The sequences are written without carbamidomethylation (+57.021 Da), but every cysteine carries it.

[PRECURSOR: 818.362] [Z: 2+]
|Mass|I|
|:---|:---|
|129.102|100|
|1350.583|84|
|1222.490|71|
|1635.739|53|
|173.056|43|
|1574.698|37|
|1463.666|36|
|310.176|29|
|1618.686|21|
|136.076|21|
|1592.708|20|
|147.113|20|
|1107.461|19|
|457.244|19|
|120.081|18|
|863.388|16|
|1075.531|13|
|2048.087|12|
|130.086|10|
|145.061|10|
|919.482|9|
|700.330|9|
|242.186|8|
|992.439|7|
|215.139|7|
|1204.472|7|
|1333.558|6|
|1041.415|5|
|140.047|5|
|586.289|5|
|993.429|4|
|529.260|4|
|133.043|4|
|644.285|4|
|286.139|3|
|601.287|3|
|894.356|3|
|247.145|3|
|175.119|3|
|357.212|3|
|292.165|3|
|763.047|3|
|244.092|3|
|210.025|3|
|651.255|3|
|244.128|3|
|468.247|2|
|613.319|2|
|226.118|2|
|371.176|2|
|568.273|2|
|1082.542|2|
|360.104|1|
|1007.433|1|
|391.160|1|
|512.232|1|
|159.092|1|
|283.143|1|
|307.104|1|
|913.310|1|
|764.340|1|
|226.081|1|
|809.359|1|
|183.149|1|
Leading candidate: (+43.01)-EIKDDEYNEFYK
Match confidence: 0.90
Also possible: none
Elemental formula: C73H102N16O27
Intensity explained: 71%
Bonds covered: 11 of 11
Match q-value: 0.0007
Measured neutral mass: 1634.709 Da
Peak identities: 120.081 is F immonium | 129.102 is y(1)-H2O | 130.086 is y(1)-NH3 | 136.076 is Y immonium | 145.061 is a(1) | 147.113 is y(1) | 173.056 is b(1) | 226.081 is int(NE-H2O) | 242.186 is int(IK) | 244.092 is int(NE) | 244.128 is int(KD) | 286.139 is b(2) | 292.165 is y(2)-H2O | 310.176 is y(2) | 357.212 is int(IKD) | 360.104 is int(DDE) | 391.160 is int(NEF) | 457.244 is y(3) | 512.232 is b(4)-NH3 | 529.260 is b(4) | 568.273 is y(4)-H2O | 586.289 is y(4) | 644.285 is b(5) | 700.330 is y(5) | 809.359 is parent-H2O++ | 863.388 is y(6) | 992.439 is y(7) | 1107.461 is y(8) | 1204.472 is y(9)-H2O | 1222.490 is y(9) | 1333.558 is y(10)-NH3 | 1350.583 is y(10) | 1463.666 is y(11)

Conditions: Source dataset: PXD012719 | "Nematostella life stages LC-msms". Sample species: Nematostella vectensis. Digestion protease: trypsin. The mass spectrometer was Q Exactive. These are deconvoluted peaks, so an ion of higher charge, the precursor included, can appear at its 1+ m/z.